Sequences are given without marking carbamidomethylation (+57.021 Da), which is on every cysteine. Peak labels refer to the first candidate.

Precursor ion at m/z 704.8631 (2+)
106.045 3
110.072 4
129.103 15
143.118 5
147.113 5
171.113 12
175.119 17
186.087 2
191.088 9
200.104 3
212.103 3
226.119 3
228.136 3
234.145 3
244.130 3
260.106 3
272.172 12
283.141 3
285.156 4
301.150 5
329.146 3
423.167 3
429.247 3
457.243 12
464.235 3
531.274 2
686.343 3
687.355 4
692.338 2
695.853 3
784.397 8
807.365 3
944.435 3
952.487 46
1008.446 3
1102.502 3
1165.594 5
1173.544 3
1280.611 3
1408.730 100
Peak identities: 1408.730 p, 952.487 y10, 175.119 y1, 457.243 b5, 784.397 y8, 1165.594 y13, 301.150 b3, 687.355 y7, 244.130 b2, 329.146 internal N(deam)GGV, 226.119 b2-H2O, 695.853 p-H2O^2+, 1280.611 y14, 429.247 a5, 200.104 internal AAG, 283.141 b3-H2O
What it could be:
1) KN(deam)GGVPAPAAGSPER	99%
Molecular formula: C59H97N19O21 | Share of listed intensity explained: 67% | Bond coverage: 7 of 14 | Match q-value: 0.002 | Protein's organism: Streptomyces rimosus

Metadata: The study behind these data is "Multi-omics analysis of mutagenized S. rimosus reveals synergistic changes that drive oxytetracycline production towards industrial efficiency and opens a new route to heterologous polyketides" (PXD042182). Material from Streptomyces rimosus subsp. rimosus was analysed. The sample: material: cells. The peptides result from digestion with trypsin. What were the spectra measured on? Q Exactive HF. The software merged each recognised isotope cluster into one peak at charge 1.